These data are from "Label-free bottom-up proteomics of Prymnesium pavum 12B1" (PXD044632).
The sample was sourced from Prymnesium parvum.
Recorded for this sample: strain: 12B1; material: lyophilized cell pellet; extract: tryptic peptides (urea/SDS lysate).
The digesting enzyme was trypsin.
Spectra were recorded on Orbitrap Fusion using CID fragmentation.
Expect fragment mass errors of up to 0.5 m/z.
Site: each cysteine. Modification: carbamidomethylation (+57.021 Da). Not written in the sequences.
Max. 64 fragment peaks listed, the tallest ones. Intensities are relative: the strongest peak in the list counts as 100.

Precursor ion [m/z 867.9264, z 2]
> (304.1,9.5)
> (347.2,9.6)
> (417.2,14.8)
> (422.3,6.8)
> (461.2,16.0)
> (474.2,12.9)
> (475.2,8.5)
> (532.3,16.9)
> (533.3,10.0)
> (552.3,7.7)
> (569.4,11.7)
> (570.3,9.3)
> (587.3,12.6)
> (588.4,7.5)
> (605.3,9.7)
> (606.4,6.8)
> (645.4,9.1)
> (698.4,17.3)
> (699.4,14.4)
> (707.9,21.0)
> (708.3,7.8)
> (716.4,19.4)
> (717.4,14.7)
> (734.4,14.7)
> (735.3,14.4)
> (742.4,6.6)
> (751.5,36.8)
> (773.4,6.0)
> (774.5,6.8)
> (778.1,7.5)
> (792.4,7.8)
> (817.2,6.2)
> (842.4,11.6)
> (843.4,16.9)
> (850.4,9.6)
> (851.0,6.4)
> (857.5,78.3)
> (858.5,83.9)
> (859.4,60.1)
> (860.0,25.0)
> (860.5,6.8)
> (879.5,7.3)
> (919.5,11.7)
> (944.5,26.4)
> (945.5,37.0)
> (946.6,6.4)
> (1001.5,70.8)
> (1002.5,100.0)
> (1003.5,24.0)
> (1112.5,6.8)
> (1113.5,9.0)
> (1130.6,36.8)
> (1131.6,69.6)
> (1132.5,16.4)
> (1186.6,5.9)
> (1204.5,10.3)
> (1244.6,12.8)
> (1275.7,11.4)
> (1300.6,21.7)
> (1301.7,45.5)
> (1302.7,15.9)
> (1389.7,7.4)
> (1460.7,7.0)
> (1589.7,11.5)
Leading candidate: SFSIGLEGSPDLANAEK (prob. 0.99)
Modified residues: none
Theoretical neutral mass: 1733.8472 Da
Mass error: -5.2 ppm
Matched intensity: 44%
Bonds covered: 10 of 16
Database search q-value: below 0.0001
From protein: asparagine synthase (glutamine-hydrolyzing) (AB1Y20_021799, A0AB34JMG7)
Residues: 313-329
Taxon: Prymnesium parvum
Order not fixed by the main ion series: S1-S3, G5-L6, P10-D11, A15-K17
Annotation:
858.5  precursor-H2O²⁺
857.5  y8
1001.5  y10
1130.6  y11
944.5  y9
1300.6  y13
707.9  y14²⁺
716.4  b7-H2O
698.4  y14-H2O²⁺
532.3  y5
461.2  y4
417.2  b4-H2O
734.4  b7
474.2  b5-H2O
587.3  b6-H2O
605.3  b6
347.2  y3
850.4  a9
304.1  b3-H2O
645.4  y6
1113.5  y11-NH3
1112.5  y11-H2O
742.4  y7-H2O
773.4  b8-H2O
1186.6  b12-NH3